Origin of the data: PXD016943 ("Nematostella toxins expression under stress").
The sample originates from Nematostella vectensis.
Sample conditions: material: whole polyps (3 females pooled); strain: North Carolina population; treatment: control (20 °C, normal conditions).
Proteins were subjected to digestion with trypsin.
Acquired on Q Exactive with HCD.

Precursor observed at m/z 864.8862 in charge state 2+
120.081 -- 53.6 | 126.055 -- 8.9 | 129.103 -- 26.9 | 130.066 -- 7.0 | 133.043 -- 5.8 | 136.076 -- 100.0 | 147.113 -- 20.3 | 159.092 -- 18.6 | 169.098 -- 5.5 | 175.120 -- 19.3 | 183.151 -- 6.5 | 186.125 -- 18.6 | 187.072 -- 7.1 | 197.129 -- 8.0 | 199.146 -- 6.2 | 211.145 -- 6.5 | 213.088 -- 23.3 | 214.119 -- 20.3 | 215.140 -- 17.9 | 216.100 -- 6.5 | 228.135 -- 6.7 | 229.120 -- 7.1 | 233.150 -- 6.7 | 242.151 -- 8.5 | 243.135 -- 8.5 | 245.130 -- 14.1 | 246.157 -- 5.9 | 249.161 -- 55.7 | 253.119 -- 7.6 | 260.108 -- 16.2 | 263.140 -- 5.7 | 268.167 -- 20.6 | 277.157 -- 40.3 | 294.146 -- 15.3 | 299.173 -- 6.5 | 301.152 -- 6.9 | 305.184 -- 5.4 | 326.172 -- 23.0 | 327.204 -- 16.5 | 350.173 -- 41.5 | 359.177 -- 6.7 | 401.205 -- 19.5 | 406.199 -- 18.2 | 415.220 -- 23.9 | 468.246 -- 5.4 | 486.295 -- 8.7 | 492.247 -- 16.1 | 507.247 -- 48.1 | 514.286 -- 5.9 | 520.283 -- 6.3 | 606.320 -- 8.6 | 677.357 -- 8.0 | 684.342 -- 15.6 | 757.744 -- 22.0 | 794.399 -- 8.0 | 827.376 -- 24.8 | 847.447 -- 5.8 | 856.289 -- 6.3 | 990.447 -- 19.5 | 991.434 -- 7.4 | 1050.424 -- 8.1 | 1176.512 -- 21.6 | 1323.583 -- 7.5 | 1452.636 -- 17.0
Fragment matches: 136.076 immonium Y, 249.161 a2+, 120.081 immonium F, 277.157 b2+, 129.103 y1-H2O+, 827.376 y8+, 1176.512 y11+, 147.113 y1+, 990.447 y9+, 406.199 b3+, 1452.636 y13+, 1323.583 y12+, 468.246 y4+, 305.184 y3+
Potential peptides:
1. YLEFGEYGGNMYGTK - 99%
Mods: none
Theoretical neutral mass: 1727.7501 Da
Backbone bonds with an ion: 8 of 14
Observed mass: 1727.758 Da
Order not shown by the fragments: Y1-L2, G5-E6, G8-M11, G13-T14